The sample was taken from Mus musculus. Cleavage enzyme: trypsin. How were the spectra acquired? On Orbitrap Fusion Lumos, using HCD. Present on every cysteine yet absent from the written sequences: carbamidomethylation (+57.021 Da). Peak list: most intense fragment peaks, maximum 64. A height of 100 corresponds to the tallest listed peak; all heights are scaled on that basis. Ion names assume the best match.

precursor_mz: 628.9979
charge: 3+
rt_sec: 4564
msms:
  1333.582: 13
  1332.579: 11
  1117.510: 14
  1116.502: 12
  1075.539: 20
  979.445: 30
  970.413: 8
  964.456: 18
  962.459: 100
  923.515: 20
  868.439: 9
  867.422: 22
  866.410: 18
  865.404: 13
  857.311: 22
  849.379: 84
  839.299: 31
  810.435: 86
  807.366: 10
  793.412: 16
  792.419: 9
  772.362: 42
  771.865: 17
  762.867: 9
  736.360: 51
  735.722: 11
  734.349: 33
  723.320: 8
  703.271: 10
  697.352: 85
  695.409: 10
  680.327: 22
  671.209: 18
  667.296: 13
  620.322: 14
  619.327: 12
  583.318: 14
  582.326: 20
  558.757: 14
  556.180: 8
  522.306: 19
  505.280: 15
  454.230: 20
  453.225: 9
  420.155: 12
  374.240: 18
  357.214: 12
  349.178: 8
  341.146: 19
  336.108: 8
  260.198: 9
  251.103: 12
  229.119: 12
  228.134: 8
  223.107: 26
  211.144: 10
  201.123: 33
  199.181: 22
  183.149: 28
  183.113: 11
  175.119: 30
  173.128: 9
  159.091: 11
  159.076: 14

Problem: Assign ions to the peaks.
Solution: 201.123 a2, 228.134 internal-NI, 229.119 b2, 260.198 y2, 341.146 internal-PEN, 349.178 b6 2+, 357.214 b3, 374.240 y3, 454.230 internal-PENI, 505.280 y4, 583.318 b5, 619.327 y5, 680.327 b6-NH3, 697.352 b6, 734.349 y6, 792.419 b7-H2O, 793.412 b7-NH3, 810.435 b7, 849.379 y7, 923.515 b8, 962.459 y8, 1075.539 y9

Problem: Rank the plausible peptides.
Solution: DLKPENILLDDNMNIK
Assignment confidence: high, 99%

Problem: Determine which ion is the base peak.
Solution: The ion observed at m/z 962.459 is y8. It represents the last 8 residues (LDDNMNIK), charge 1+.

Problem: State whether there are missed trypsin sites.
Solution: Zero missed sites.

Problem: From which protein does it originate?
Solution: Phosphorylase b kinase gamma catalytic chain, skeletal muscle/heart isoform (Phkg1, P07934), residues 150 to 165.

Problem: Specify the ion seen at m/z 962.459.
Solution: Peak at m/z 962.459, assigned y8: the last 8 residues (LDDNMNIK), charge 1+.